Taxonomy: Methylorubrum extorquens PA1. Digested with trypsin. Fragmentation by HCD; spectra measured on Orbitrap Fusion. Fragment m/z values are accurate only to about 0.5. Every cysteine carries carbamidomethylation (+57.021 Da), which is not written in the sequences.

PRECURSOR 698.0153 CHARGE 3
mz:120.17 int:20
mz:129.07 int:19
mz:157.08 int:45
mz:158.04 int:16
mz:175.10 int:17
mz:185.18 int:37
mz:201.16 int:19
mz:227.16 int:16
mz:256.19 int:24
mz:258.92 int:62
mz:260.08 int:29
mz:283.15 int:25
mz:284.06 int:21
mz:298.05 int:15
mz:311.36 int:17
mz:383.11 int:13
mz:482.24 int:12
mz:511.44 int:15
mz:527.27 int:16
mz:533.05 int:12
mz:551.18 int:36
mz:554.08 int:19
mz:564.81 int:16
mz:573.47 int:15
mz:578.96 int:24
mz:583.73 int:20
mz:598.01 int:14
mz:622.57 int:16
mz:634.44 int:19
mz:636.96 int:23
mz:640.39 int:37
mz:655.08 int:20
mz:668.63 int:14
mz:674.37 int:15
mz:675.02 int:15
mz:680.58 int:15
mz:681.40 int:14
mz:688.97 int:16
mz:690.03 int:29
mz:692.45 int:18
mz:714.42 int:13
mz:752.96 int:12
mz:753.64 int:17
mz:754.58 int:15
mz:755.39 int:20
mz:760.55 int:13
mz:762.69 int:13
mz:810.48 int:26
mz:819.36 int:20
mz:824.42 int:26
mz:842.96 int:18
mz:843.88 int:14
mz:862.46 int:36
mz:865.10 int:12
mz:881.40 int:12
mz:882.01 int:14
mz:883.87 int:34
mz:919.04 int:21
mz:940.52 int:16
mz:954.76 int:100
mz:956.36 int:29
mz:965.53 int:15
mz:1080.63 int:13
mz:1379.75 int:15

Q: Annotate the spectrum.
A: 175.10 = y1 +R; 383.11 = y3 +AH; 511.44 = y4 +Q; 640.39 = y5 +E; 824.42 = y7 +AL; 1379.75 = y12; 883.87 = y15^2 +EEK; 919.04 = y16^2 +A; 954.76 = y17^2 +A; 636.96 = y17^3; 185.18 = b2 +AL; 256.19 = b3 +A; 810.48 = b8; 882.01 = b17-H2O^2; 157.08 = a2 or y1-H2O

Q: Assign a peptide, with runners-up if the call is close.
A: ALAAEEKPEAEEALEQAHR (almost certain, 99%)

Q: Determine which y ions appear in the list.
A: y1, y3, y4, y5, y7, y12, y15, y16 and y17.

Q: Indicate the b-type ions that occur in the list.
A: b2, b3 and b8.

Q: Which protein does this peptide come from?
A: Peptide chain release factor 1 (prfA, A9W1A4), residues 78 to 96.

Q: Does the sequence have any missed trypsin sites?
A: There are none.